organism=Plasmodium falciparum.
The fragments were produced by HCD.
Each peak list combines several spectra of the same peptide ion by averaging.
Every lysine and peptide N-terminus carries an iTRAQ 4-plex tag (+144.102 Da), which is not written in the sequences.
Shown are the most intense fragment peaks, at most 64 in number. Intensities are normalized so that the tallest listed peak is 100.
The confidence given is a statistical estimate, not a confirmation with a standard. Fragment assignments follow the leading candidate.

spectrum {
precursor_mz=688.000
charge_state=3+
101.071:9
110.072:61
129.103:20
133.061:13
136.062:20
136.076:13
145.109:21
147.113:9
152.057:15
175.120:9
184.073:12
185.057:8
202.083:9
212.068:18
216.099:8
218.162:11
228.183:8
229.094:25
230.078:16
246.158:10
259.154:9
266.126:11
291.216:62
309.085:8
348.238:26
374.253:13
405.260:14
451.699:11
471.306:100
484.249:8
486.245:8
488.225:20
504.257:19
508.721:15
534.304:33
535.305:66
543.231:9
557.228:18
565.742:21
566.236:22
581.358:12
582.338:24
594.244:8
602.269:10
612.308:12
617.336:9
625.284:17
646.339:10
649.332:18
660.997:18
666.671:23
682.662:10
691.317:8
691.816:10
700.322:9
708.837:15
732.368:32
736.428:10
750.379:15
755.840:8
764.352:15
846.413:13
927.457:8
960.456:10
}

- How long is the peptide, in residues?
  17 amino acid residues.

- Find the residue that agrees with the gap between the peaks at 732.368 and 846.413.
  The spacing comes out at 114.045. That corresponds to asparagine (N), residue mass 114.043.

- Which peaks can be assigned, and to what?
    291.216 y1+
  535.305 y3+
  246.158 b1+
  504.257 b5+
  617.336 b6+
  732.368 b7+
  846.413 b8+
  960.456 b9+
  700.322 b13++
  764.352 b14++
  374.253 y2-CH4SO+
  471.306 y3-CH4SO+
  646.339 y4-NH3+
  736.428 y5-CH4SO+
  486.245 b5-H2O+
  691.317 b13-H2O++
  691.816 b13-NH3++
  755.840 b14-NH3++
  218.162 a1+
  666.671 precursor-CH4SO+++
  184.073 int(GGS-H2O)
  202.083 int(GGS)
  101.071 imm. Q
  110.072 imm. H
  145.109 intact tag

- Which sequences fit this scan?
  TGGGSLDNNNTSHQPM(ox)K
Confidence: almost certain, 99%